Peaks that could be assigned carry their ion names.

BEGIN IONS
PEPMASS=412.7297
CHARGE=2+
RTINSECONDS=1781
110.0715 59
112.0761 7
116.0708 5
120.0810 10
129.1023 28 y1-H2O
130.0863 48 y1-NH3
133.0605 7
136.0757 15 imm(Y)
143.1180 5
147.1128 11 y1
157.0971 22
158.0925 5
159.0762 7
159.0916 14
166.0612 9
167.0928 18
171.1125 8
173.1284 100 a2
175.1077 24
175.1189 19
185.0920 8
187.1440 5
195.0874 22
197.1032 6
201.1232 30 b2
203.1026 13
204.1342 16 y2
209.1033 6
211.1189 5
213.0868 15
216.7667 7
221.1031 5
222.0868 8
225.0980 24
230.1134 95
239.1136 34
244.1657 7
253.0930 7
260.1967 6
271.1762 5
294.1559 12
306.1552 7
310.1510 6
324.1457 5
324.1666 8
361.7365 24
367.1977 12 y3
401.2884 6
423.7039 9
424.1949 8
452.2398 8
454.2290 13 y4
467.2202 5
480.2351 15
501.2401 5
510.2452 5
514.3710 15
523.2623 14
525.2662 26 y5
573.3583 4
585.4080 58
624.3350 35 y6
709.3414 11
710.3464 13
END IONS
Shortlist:
1. SLVASYGK: very high
Mods: none | Formula: C37H61N9O12 | Calculated mass: 823.4440 Da | Error: +1.1 ppm | Matched intensity: 31% | Cleavages seen: 6 of 7 | Species: Phaffia rhodozyma | Residues the ladder does not order: S1-L2

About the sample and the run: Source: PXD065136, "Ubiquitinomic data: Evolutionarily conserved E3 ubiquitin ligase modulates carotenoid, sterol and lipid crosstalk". The sample was taken from Phaffia rhodozyma. Experimental condition: strain: CBS 6938; material: cells; time: 12 h culture; extract: K-ε-GG ubiquitin remnant peptide enrichment. Peptides were generated by digestion with trypsin. Peptides were fragmented with HCD and the spectra were recorded on Q Exactive HF-X.